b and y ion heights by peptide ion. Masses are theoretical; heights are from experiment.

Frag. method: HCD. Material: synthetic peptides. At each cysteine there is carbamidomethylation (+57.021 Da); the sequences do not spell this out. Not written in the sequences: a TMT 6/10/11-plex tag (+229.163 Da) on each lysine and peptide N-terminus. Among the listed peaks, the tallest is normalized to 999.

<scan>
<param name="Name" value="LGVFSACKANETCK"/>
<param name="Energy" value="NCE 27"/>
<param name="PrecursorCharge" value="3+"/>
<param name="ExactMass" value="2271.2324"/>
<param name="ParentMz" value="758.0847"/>
<x>343.254 376.276 400.276 499.344 536.306 637.354 646.413 654.871 661.389 696.907 733.445 734.886 753.929 766.397 770.405 804.482 813.921 818.450 868.974 880.440 887.455 936.989 948.989 951.477 965.500</x>
<I>989 360 390 619 210 649 230 250 529 519 110 320 500 220 170 300 629 699 190 380 949 190 220 300 999</I>
<annotation>"b1" "y1" "b2" "b3" "y2" "y3" "b4" "y7^2" "b8^2" "b9^2" "b5" "y8^2" "b10^2" "y4" "y9^2" "b6" "y10^2" "b11^2" "b12^2" "y5" "y11^2" "y12^2" "b13^2" "y6" "y13^2"</annotation>
</scan>

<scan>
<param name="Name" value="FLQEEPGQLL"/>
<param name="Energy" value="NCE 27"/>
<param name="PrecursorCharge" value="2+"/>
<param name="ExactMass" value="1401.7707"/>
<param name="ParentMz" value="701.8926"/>
<x>132.102 245.186 373.245 377.239 490.323 527.319 618.381 747.424 876.466 1030.541 1158.599</x>
<I>20 220 10 20 40 370 90 120 999 50 220</I>
<annotation>"y1" "y2" "y3" "b1" "b2" "y5" "b3" "b4" "b5" "b7" "b8"</annotation>
</scan>

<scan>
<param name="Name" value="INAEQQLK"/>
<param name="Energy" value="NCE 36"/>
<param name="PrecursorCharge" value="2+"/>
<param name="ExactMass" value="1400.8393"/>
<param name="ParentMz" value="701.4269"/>
<x>343.254 376.276 457.297 489.360 528.334 617.418 657.377 745.477 785.435 874.520 913.494 945.557 1026.578 1059.600</x>
<I>789 999 579 579 350 340 749 549 480 350 709 340 380 979</I>
<annotation>"b1" "y1" "b2" "y2" "b3" "y3" "b4" "y4" "b5" "y5" "b6" "y6" "b7" "y7"</annotation>
</scan>

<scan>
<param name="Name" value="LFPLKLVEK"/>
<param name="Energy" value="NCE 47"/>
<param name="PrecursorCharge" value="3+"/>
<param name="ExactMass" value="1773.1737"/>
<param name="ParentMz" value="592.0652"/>
<x>343.254 376.276 490.323 505.318 529.362 585.904 587.375 604.387 642.936 700.460 716.471 717.471</x>
<I>999 629 649 340 180 100 90 250 300 80 170 330</I>
<annotation>"b1" "y1" "b2" "y2" "b5^2" "b6^2" "b3" "y3" "y7^2" "b4" "y8^2" "y4"</annotation>
</scan>

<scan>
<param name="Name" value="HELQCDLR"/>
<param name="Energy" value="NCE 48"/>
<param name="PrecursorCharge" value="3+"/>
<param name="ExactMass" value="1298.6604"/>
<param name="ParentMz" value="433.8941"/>
<x>175.119 184.118 248.639 288.203 367.229 403.230 496.272 563.261 609.356 691.319</x>
<I>609 180 60 929 999 50 440 40 30 20</I>
<annotation>"y1" "b1^2" "b2^2" "y2" "b1" "y3" "b2" "y4" "b3" "y5"</annotation>
</scan>

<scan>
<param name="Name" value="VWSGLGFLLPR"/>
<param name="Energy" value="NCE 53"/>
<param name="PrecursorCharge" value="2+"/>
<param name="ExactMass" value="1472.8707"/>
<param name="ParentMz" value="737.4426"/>
<x>175.119 272.172 323.208 329.239 385.256 498.340 515.318 602.350 659.371 702.430 772.456 829.477 872.535 959.567 976.545 1145.647</x>
<I>639 519 20 999 80 40 250 170 470 10 160 320 10 20 20 10</I>
<annotation>"y1" "y2" "y5^2" "b1" "y3" "y4" "b2" "b3" "b4" "y6" "b5" "b6" "y8" "y9" "b7" "y10"</annotation>
</scan>

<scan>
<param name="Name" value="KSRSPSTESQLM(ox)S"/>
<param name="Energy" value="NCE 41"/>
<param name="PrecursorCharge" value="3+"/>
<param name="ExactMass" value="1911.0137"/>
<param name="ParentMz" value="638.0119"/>
<x>106.050 253.085 366.169 415.784 459.300 551.343 587.428 601.867 666.388 709.904 773.933</x>
<I>30 519 60 190 90 70 80 140 759 859 999</I>
<annotation>"y1" "y2" "y3" "b3^2" "b4^2" "b6^2" "b1" "b7^2" "b8^2" "b9^2" "b10^2"</annotation>
</scan>

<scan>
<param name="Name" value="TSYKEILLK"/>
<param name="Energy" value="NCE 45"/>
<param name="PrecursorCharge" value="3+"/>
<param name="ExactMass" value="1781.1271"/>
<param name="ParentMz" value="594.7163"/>
<x>331.218 376.276 418.250 469.789 489.360 534.310 581.313 590.853 601.418 602.444 647.395 682.950 703.937 715.528 726.466 844.570 938.571 1067.614 1180.698 1293.782</x>
<I>360 969 390 150 629 999 230 440 70 559 240 40 50 270 90 190 70 160 50 40</I>
<annotation>"b1" "y1" "b2" "b4^2" "y2" "b5^2" "b3" "b6^2" "y6^2" "y3" "b7^2" "y7^2" "b8^2" "y4" "y8^2" "y5" "b4" "b5" "b6" "b7"</annotation>
</scan>

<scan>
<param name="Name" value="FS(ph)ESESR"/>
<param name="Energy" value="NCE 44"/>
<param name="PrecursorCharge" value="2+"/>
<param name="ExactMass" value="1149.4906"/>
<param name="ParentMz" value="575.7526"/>
<x>175.119 262.151 377.239 391.194 478.226 607.268</x>
<I>460 999 190 50 190 50</I>
<annotation>"y1" "y2" "b1" "y3" "y4" "y5"</annotation>
</scan>